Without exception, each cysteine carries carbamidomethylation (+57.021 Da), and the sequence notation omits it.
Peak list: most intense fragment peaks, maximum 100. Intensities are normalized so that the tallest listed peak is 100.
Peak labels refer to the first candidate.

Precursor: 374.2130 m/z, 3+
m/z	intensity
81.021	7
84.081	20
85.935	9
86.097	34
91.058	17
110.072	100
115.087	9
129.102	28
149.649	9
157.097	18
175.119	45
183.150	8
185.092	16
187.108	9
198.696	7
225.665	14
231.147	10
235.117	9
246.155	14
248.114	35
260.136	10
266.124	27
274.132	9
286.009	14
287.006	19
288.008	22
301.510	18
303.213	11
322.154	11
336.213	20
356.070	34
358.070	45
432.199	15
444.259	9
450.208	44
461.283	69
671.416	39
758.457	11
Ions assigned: 110.07 imm(H), 461.28 y4, 175.12 y1, 450.21 b5, 671.42 y6, 248.11 b3-18, 86.10 imm(L/I), 266.12 b3, 84.08 imm(K-17), 336.21 y6(2+), 157.10 internal-PS-28, 185.09 internal-PS, 432.20 b5-18, 303.21 y2, 758.46 y7, 231.15 y4(2+), 444.26 y4-17, 274.13 b6(2+), 235.12 internal-HP
Possible peptides:
1. GAHPSPLSAKR | 99%
Chemical formula: C48H81N17O14
Monoisotopic mass: 1119.6149 Da
Mass error: +2.0 ppm
Explained intensity: 64%
Bonds covered: 7 of 10
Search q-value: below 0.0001
From protein: Uracil-DNA glycosylase (ung, A0ABY6I2F4)
Location: 187-197
Taxon: Streptomyces peucetius

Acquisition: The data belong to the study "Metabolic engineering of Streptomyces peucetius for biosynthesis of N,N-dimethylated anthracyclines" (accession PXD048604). The sample is from Streptomyces peucetius subsp. caesius. Proteolytic enzyme: trypsin. Instrument: Q Exactive HF; fragmentation: HCD.